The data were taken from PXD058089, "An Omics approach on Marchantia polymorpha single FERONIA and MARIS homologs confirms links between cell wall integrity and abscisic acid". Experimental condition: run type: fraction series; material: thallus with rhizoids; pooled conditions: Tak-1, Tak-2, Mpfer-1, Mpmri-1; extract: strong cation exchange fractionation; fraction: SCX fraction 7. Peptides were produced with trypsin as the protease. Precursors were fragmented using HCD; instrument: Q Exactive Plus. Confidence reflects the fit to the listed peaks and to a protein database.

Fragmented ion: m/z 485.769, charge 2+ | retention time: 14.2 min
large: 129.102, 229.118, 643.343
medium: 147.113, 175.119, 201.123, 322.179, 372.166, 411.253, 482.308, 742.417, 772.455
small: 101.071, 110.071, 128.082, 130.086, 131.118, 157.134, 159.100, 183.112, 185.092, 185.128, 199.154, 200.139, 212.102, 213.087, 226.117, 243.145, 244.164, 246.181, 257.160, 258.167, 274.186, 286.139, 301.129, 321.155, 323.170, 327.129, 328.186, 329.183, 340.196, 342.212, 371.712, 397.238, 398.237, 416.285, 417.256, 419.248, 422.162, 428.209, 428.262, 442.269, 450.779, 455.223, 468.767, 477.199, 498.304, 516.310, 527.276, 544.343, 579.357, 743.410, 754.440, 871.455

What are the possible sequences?
VEVPENKR, 99%

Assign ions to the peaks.
m/z 175.119: y1
m/z 201.123: a2
m/z 229.118: b2
m/z 322.179: y5 2+
m/z 328.186: b3
m/z 371.712: y6 2+
m/z 417.256: y3
m/z 742.417: y6
m/z 871.455: y7
Looks chimeric with: AKEVQAVVK (2+), giving y1 147.113, b2 200.139, y2 246.181, b3 329.183, y4 416.285, y5 544.343, y7 772.455